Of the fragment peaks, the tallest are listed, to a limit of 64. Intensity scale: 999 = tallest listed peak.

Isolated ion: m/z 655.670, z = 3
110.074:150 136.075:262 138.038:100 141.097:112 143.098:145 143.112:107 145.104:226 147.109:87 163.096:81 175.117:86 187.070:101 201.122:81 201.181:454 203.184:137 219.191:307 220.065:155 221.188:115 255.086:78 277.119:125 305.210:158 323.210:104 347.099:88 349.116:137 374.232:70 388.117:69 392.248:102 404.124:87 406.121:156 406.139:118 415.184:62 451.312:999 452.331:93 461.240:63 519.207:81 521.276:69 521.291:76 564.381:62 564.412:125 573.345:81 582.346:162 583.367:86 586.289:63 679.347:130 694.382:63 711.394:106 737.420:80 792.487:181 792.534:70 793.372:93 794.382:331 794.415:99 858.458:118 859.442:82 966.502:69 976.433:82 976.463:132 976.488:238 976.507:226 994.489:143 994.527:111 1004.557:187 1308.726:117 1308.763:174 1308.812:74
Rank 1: (itraq8)-SETGDLSIFEMK(itraq8) [very strong]
Modifications: an iTRAQ 8-plex tag on the N-terminus and an iTRAQ 8-plex tag on K12; Chemical formula: C72[13C]14H141N19[15N]2O28S; Calculated mass: 1964.0386 Da; Backbone bonds with an ion: 9 of 11; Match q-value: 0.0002; Observed mass: 1963.988 Da
Annotation: 305.21 [whole tag] | 392.25 [b1+] | 451.31 [y1+] | 521.28 [y6-NH3++] | 521.29 [b2+] | 582.35 [y2+] | 679.35 [b4+] | 694.38 [y3-NH3+] | 711.39 [y3+] | 794.38 [b5+] | 858.46 [y4+] | 966.50 [a7+] | 976.49 [b7-H2O+] | 994.49 [b7+]

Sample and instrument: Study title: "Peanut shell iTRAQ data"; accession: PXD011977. The sample originates from Arachis hypogaea. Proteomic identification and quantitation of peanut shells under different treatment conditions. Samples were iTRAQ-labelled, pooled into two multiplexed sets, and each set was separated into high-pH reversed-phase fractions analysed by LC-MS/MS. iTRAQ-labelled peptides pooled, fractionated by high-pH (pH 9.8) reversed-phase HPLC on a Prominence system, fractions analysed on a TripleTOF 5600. Digestion: trypsin. MS/MS acquired on TripleTOF 5600.